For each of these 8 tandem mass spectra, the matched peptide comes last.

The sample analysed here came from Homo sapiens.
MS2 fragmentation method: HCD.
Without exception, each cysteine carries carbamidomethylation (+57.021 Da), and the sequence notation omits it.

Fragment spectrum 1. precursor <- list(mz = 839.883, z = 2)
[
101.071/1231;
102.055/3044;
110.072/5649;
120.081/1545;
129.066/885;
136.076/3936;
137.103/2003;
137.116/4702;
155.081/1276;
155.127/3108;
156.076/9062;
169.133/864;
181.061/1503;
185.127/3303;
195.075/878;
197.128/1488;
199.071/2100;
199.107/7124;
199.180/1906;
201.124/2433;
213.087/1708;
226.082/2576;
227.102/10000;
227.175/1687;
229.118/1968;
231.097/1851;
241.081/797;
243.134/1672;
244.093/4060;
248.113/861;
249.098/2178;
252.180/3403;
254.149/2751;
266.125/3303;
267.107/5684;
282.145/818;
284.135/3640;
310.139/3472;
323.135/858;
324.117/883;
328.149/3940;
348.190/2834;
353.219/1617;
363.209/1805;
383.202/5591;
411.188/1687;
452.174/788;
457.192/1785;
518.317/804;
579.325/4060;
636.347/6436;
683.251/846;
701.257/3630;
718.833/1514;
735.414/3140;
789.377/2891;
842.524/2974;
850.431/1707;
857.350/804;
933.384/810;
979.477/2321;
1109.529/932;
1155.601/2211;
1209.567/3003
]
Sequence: ENPETEEDVGPVVQH
Probability correct: 99%
Alternatives: none
Share of listed intensity explained: 50%; Observed mass: 1677.751 Da
Interpreted peaks:
* 101.07 = immonium Q
* 102.06 = a1
* 110.07 = immonium H
* 156.08 = y1
* 226.08 = b2-H2O
* 244.09 = b2
* 254.15 = internal VGP
* 266.13 = y2-H2O
* 267.11 = y2-NH3
* 284.14 = y2
* 310.14 = internal PET-H2O
* 323.14 = b3-H2O
* 324.12 = b3-NH3
* 328.15 = internal PET
* 353.22 = internal VGPV
* 383.20 = y3
* 452.17 = b4-H2O
* 457.19 = internal PETE
* 579.33 = y5
* 636.35 = y6
* 683.25 = b6-NH3
* 701.26 = internal PETEED
* 735.41 = y7
* 850.43 = y8
* 979.48 = y9
* 1209.57 = y11

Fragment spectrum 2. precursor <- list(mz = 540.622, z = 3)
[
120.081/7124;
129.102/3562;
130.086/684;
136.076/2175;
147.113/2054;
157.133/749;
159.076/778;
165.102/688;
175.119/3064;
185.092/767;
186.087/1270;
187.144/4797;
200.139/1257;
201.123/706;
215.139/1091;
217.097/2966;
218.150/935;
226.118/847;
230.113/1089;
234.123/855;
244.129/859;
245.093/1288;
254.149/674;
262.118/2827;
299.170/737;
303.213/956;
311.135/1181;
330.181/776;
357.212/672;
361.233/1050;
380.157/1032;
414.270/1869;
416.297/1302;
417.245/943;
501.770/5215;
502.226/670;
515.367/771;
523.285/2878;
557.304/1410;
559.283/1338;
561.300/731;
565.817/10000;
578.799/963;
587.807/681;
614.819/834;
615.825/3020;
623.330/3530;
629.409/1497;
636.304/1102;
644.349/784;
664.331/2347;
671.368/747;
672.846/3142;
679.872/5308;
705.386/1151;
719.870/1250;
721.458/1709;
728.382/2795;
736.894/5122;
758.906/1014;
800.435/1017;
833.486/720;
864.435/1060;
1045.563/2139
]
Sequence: FNLDTREDNVIRK
Probability correct: 99%
Alternatives: none
Share of listed intensity explained: 43%; Observed mass: 1618.844 Da
Interpreted peaks:
* 120.08 = immonium F
* 129.10 = y1-H2O
* 130.09 = y1-NH3
* 147.11 = y1
* 200.14 = y3-NH3(2+)
* 234.12 = a2
* 245.09 = b2-NH3
* 262.12 = b2
* 303.21 = y2
* 416.30 = y3
* 502.23 = internal DTRE
* 515.37 = y4
* 557.30 = y9-NH3(2+)
* 565.82 = y9(2+)
* 614.82 = y10-NH3(2+)
* 623.33 = y10(2+)
* 629.41 = y5
* 679.87 = y11(2+)
* 736.89 = y12(2+)

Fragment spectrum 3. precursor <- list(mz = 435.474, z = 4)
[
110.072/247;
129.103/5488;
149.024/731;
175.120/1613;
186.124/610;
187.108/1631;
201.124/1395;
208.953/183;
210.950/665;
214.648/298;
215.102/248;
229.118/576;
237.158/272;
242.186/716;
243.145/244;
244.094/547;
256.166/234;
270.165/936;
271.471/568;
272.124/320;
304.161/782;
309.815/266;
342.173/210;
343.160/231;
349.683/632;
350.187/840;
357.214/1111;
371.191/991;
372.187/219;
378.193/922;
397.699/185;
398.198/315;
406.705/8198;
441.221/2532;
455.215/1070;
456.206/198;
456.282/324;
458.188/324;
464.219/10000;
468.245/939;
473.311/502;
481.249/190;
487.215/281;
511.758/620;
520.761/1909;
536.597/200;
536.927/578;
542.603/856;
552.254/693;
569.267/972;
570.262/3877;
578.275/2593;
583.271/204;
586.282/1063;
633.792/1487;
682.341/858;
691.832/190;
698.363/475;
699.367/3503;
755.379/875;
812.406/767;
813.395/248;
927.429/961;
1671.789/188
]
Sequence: LKDVQDLDGGKEHER
Probability correct: 99%
Alternatives: none
Share of listed intensity explained: 79%; Observed mass: 1737.867 Da
Interpreted peaks:
* 110.07 = immonium H
* 175.12 = y1
* 186.12 = internal GK
* 187.11 = internal DV-CO
* 201.12 = internal DL-CO
* 215.10 = internal DV
* 229.12 = internal DL
* 242.19 = b2
* 243.15 = internal GGK
* 244.09 = internal QD
* 271.47 = y7(3+)
* 304.16 = y2
* 309.82 = y8(3+)
* 343.16 = internal DVQ
* 349.68 = y5(2+)
* 350.19 = b6(2+)
* 357.21 = b3
* 372.19 = internal GGKE
* 378.19 = y6(2+)
* 397.70 = y7-H2O(2+)
* 406.71 = y7(2+)
* 441.22 = y3
* 455.22 = y8-H2O(2+)
* 456.28 = b4
* 458.19 = internal DVQD
* 464.22 = y8(2+)
* 511.76 = y9-H2O(2+)
* 520.76 = y9(2+)
* 542.60 = y14(3+)
* 552.25 = y4-H2O
* 569.27 = y10-H2O(2+)
* 570.26 = y4
* 578.28 = y10(2+)
* 633.79 = y11-NH3(2+)
* 682.34 = b6-NH3
* 691.83 = y12(2+)
* 698.36 = y5
* 699.37 = b6
* 755.38 = y6
* 812.41 = y7
* 813.40 = y14(2+)
* 927.43 = y8

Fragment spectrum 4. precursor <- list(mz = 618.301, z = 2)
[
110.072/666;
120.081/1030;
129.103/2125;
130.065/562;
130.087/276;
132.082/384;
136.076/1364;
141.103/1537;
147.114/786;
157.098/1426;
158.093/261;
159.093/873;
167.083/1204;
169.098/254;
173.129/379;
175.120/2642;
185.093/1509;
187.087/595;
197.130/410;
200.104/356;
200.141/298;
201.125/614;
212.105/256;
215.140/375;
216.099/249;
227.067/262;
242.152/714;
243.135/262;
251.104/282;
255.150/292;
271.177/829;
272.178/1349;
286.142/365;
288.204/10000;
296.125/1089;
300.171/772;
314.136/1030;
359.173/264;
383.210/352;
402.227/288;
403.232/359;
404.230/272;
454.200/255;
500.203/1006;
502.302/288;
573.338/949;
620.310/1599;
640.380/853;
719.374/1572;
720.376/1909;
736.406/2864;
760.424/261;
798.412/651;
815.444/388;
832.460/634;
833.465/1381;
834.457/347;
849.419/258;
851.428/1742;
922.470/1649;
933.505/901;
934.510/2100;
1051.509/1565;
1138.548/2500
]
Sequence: PSEADYAVDIR
Probability correct: 99%
Alternatives: none
Share of listed intensity explained: 56%; Observed mass: 1234.587 Da
Interpreted peaks:
* 136.08 = immonium Y
* 157.10 = a2
* 158.09 = y1-NH3
* 167.08 = b2-H2O
* 175.12 = y1
* 185.09 = b2
* 271.18 = y2-NH3
* 286.14 = a3
* 288.20 = y2
* 296.13 = b3-H2O
* 314.14 = b3
* 403.23 = y3
* 500.20 = b5
* 502.30 = y4
* 573.34 = y5
* 719.37 = y6-NH3
* 736.41 = y6
* 851.43 = y7
* 922.47 = y8
* 1051.51 = y9
* 1138.55 = y10

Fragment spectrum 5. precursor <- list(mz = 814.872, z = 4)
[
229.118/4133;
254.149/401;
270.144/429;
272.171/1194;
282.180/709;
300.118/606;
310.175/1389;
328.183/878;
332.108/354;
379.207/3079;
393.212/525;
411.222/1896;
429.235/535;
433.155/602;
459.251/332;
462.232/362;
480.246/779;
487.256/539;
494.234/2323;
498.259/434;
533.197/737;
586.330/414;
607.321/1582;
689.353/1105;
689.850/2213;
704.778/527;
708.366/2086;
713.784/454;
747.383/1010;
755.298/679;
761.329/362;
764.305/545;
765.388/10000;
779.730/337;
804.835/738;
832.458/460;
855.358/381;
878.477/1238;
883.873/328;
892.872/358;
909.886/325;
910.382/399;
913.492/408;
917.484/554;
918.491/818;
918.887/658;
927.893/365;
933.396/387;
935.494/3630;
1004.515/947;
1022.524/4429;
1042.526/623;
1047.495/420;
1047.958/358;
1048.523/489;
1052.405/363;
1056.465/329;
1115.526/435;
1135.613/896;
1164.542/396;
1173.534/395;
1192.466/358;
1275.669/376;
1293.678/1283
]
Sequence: KEVVTSEDGSDCPEAMDLGTLSGIGTLDGFR
Probability correct: 90%
Alternatives: none
Share of listed intensity explained: 59%; Observed mass: 3255.459 Da
Interpreted peaks:
* 229.12 = internal EV
* 332.11 = internal SED
* 379.21 = y3
* 429.24 = internal EVVT
* 433.16 = internal TSED
* 494.23 = y4
* 607.32 = y5
* 708.37 = y6
* 747.38 = y7-H2O
* 765.39 = y7
* 878.48 = y8
* 917.48 = y9-H2O
* 935.49 = y9
* 1004.52 = y10-H2O
* 1022.52 = y10
* 1135.61 = y11
* 1275.67 = y13-H2O
* 1293.68 = y13

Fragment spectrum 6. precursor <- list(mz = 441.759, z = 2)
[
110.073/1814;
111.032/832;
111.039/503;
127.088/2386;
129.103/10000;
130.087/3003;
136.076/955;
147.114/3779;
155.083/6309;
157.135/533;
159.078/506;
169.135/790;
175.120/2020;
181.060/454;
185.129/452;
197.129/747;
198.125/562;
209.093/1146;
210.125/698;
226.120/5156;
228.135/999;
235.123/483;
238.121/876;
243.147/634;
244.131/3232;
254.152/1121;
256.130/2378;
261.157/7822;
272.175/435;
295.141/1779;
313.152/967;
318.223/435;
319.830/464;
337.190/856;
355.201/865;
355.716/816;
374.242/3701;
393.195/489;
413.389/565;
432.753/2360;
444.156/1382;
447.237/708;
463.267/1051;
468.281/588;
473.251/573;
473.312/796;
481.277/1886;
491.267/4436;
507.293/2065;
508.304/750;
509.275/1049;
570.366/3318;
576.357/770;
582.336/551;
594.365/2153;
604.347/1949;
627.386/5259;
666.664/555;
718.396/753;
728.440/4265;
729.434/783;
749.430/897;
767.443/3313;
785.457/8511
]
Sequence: PGTGPVINK
Probability correct: 99%
Alternatives: none
Share of listed intensity explained: 74%; Observed mass: 881.503 Da
Interpreted peaks:
* 127.09 = a2
* 129.10 = y1-H2O
* 130.09 = y1-NH3
* 147.11 = y1
* 155.08 = b2
* 159.08 = internal GT
* 169.14 = internal PV-CO
* 197.13 = internal PV
* 228.14 = a3
* 238.12 = b3-H2O
* 243.15 = y2-H2O
* 244.13 = y2-NH3
* 254.15 = internal GPV
* 256.13 = b3
* 261.16 = y2
* 295.14 = b4-H2O
* 313.15 = b4
* 355.20 = internal TGPV
* 355.72 = y7-H2O(2+)
* 374.24 = y3
* 432.75 = precursor-H2O(2+)
* 473.31 = y4
* 481.28 = a6
* 491.27 = b6-H2O
* 509.28 = b6
* 570.37 = y5
* 604.35 = b7-H2O
* 627.39 = y6
* 718.40 = b8-H2O
* 728.44 = y7
* 767.44 = y8-H2O
* 785.46 = y8

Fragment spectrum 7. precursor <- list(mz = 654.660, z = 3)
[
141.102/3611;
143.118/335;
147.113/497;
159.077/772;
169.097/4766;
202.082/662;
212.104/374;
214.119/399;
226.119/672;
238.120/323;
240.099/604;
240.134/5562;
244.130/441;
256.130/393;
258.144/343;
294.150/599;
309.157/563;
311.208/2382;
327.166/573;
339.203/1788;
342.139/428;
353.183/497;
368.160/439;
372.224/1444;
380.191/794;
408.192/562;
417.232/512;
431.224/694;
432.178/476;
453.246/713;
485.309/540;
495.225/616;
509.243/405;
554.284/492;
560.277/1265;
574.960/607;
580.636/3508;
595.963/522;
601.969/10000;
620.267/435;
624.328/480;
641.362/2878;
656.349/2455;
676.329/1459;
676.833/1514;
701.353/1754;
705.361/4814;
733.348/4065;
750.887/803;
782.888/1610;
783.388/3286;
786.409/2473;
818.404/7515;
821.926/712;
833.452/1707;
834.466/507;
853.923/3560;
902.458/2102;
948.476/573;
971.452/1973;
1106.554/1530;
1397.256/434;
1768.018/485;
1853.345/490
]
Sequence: SAPAAVNSSASADKPLSNM[+15.9949]K
Probability correct: 99%
Alternatives: none
Share of listed intensity explained: 65%; Observed mass: 1960.958 Da
Interpreted peaks:
* 147.11 = y1
* 159.08 = b2
* 238.12 = b3-H2O
* 240.13 = internal APA
* 256.13 = b3
* 294.15 = y2
* 309.16 = b4-H2O
* 327.17 = b4
* 339.20 = internal PAAV
* 353.18 = y6(2+)
* 380.19 = b5-H2O
* 408.19 = y3
* 417.23 = y7(2+)
* 431.22 = y4-CH4SO
* 453.25 = internal PAAVN
* 495.23 = y4
* 601.97 = y18(3+)
* 641.36 = y6-CH4SO
* 676.33 = y13(2+)
* 676.83 = y13(2+) isotope
* 701.35 = y14-CH4SO(2+)
* 705.36 = y6
* 733.35 = y14(2+)
* 750.89 = y15-CH4SO(2+)
* 782.89 = y15(2+)
* 786.41 = y16-CH4SO(2+)
* 818.40 = y16(2+)
* 821.93 = y17-CH4SO(2+)
* 833.45 = y7
* 853.92 = y17(2+)
* 902.46 = y18(2+)
* 948.48 = y8
* 1106.55 = y10

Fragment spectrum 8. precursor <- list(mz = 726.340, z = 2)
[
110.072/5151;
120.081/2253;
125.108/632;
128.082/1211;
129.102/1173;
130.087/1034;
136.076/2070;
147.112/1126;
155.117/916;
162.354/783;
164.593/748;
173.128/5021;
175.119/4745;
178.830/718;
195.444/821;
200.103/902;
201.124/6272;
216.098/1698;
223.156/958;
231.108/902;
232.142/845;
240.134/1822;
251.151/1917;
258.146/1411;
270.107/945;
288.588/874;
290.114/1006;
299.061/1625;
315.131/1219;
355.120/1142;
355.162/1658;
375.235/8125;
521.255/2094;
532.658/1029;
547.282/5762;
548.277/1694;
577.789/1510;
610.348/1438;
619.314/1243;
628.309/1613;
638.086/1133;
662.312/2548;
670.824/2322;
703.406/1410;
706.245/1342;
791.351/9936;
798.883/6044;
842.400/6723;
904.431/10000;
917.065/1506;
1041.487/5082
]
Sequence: [-17.0265]-QADLHIEDGDSIR
Probability correct: 99%
Alternatives: none
Share of listed intensity explained: 57%; Observed mass: 1450.665 Da
Interpreted peaks:
* 110.07 = immonium H
* 173.13 = internal SI-CO
* 175.12 = y1
* 201.12 = internal SI
* 223.16 = internal LH-CO
* 251.15 = internal LH
* 270.11 = a3
* 375.24 = y3
* 521.26 = y9(2+)
* 547.28 = y5
* 577.79 = y10(2+)
* 662.31 = y6
* 670.82 = y12(2+)
* 791.35 = y7
* 904.43 = y8
* 1041.49 = y9